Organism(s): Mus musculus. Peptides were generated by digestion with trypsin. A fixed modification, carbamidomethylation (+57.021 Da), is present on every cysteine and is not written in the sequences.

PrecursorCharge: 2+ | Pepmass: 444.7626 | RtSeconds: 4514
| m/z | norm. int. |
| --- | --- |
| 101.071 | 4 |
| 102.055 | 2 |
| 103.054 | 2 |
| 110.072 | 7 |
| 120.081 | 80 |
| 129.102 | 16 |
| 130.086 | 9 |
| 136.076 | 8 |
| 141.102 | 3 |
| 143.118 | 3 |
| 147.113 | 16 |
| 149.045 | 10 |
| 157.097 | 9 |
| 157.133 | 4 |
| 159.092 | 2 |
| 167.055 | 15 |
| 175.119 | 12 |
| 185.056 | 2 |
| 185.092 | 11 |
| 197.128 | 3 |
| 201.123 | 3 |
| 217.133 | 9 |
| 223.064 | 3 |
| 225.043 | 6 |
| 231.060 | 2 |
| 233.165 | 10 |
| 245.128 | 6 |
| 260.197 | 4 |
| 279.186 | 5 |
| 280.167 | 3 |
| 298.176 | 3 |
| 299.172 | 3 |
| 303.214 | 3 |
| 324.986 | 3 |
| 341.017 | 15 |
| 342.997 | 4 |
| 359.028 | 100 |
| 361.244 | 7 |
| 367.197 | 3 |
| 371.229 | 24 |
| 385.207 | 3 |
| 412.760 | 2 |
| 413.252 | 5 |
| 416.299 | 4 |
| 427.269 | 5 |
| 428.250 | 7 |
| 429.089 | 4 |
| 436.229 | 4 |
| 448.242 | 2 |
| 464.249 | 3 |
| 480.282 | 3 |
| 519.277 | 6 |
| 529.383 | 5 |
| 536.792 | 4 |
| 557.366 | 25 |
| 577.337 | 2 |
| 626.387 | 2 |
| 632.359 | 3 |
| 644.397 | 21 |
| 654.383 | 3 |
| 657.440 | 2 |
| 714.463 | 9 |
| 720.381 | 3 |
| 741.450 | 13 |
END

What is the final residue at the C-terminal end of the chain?
Lysine, K.

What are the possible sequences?
FPSPVTIK
Reliability: 0.99

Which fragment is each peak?
mz,ion
120.081,immonium F
129.102,y1-H2O+
130.086,y1-NH3+
147.113,y1+
217.133,a2+
245.128,b2+
260.197,y2+
279.186,y5++
280.167,internal-PVT-H2O
298.176,internal-PVT
361.244,y3+
371.229,y7++
385.207,internal-SPVT
557.366,y5+
626.387,y6-H2O+
644.397,y6+
741.450,y7+